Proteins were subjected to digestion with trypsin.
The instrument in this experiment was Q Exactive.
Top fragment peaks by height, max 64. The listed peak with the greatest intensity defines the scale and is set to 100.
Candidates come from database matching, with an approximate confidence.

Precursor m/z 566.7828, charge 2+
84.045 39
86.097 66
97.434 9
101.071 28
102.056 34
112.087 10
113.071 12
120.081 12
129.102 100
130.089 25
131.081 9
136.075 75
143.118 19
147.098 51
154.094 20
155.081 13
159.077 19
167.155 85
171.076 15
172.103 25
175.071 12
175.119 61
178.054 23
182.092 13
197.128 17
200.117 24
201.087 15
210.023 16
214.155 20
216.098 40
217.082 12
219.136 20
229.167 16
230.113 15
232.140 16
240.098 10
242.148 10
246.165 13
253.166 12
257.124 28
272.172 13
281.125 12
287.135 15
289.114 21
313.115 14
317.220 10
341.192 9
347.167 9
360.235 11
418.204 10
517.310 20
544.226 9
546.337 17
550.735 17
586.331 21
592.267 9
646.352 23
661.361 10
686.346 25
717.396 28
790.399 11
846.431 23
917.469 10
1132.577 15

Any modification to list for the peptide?
Negative.

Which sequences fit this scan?
SGAAEAEGTIAR (prob. 0.99)

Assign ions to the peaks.
84.045 = imm E-H2O; 86.097 = imm L/I; 102.056 = imm E; 112.087 = imm R-NH3; 175.119 = y1; 216.098 = b3; 287.135 = b4; 517.310 = y5; 646.352 = y6; 717.396 = y7; 846.431 = y8; 917.469 = y9

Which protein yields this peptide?
Uncharacterized protein (LOC112276974, A0A7I4DIC5, Physcomitrium patens), residues 707 to 718.

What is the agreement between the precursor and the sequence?
The m/z calculates to 566.7833, so the error is -0.9 ppm.

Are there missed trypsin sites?
Zero.